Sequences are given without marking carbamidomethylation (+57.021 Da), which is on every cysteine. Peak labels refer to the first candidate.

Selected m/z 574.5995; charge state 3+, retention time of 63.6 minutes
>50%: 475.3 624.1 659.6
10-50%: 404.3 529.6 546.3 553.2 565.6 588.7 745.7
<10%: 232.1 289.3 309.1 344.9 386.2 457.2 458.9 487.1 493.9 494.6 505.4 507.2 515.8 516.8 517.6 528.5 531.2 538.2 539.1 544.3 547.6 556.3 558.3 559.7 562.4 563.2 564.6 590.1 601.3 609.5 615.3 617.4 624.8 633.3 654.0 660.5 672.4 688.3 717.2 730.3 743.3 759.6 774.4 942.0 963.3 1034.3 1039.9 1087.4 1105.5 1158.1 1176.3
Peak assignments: no assignments
Peptide matches: no confident match
Precursor neutral mass: 1720.777 Da

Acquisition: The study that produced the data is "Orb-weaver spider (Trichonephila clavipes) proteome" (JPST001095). Organism of origin: Trichonephila clavipes. The sample: material: dragline silk. Enzyme: trypsin. Acquired on LTQ Orbitrap. Fragment tolerance: 0.5 m/z.